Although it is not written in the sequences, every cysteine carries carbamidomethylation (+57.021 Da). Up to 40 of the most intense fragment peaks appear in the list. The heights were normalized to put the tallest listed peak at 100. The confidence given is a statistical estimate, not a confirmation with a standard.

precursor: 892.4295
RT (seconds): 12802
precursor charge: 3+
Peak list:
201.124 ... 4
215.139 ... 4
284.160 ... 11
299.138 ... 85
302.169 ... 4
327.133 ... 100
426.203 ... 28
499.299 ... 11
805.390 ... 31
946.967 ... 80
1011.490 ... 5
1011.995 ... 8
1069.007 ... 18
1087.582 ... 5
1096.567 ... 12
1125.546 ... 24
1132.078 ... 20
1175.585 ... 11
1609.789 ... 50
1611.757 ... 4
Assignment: YYVLDEPSVPDAEYDRLFNELK (prob. 0.90)
Mods: none; Calculated mass: 2674.2803 Da; Mass error: -5.1 ppm; Share of listed intensity explained: 86%; Cleavages seen: 6 of 21; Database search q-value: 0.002; Protein match: DNA ligase (ligA, Q88F25); Protein positions: 21-42; Taxon: Pseudomonas putida; Precursor neutral mass: 2674.267 Da
Annotated peaks:
int(PSV) 284.16
a2 299.14
b2 327.13
b3 426.20
y13^2+ 805.39
y16^2+ 946.97
y17^2+ 1011.49
y17^2+ isotope 1012.00
y18^2+ 1069.01
y19^2+ 1125.55
y13 1609.79

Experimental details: organism=Pseudomonas putida KT2440. Recorded for this sample: strain: PaW85 (KT2440 isogenic); material: whole cells; genotype: truA deletion; medium: M9 glucose + casamino acids; time: mid-log phase. The protein sample was treated with trypsin for digestion. Instrument = LTQ Orbitrap XL.